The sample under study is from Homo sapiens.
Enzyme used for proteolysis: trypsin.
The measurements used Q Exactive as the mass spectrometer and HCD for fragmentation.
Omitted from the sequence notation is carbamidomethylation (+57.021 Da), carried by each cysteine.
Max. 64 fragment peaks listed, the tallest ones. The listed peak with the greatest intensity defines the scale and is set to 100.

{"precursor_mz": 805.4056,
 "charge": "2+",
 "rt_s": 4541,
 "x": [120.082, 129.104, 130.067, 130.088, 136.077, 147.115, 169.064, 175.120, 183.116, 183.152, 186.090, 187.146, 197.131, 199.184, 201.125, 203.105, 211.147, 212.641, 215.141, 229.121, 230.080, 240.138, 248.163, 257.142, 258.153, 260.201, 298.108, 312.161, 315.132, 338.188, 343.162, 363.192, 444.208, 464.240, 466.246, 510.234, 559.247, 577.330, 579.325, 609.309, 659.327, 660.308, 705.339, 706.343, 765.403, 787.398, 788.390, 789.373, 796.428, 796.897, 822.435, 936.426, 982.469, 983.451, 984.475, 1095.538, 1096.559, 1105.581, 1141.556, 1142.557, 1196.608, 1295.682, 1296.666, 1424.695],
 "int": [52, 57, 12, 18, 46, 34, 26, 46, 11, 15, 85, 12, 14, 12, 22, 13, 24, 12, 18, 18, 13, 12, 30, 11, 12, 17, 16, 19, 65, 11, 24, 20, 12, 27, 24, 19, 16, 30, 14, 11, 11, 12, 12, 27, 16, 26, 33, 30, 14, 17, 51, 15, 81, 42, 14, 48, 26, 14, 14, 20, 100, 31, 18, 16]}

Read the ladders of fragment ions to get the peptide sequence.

The precursor's neutral mass is 1608.797 Da, given m/z 805.4056 and charge 2+.

y ladder (C-terminus first), start = water + proton (19.018):
y1 175.120: +156.102 = R
y2 338.188: +163.068 = Y
y3 466.246: +128.058 = Q
y4 579.325: +113.079 = L/I
y5 765.403: +186.078 = W
y6 822.435: +57.032 = G
y7 982.469: +160.034 = C(+57.02)
y8 1095.538: +113.069 = L/I
y? 1424.695: +329.157 = a gap that this step does not resolve
From the final y ion to the whole peptide (MH+): 185.11 = possibly G + K (order not shown)

b ladder as read from the N-terminus, with a proton (1.007) as the base:
b2 186.090: +185.083 = possibly A + N, or G + Q (order not shown)
b3 315.132: +129.042 = E

From b 315.132, y 1095.538 and the neutral mass: 200.14 = a gap that this step does not resolve

That gives (185.083 Da)E(200.14 Da)LCGWLQYR; these steps do not settle the rest. Leu and Ile weigh the same, so both are written L.

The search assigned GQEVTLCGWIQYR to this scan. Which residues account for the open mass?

The gap of 185.083 is GQ, calculated 185.080.
The gap of 200.14 is VT, calculated 200.116.
The whole peptide comes to 1608.772 Da, against 1608.797 measured.

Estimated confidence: 99%
Assigned peaks: 136.077 [Imm-Y] | 169.064 [b2-NH3] | 175.120 [y1] | 186.090 [b2] | 298.108 [b3-NH3] | 315.132 [b3] | 338.188 [y2] | 466.246 [y3] | 579.325 [y4] | 765.403 [y5] | 796.897 [parent-NH3++] | 822.435 [y6] | 982.469 [y7] | 1095.538 [y8] | 1196.608 [y9] | 1295.682 [y10] | 1424.695 [y11]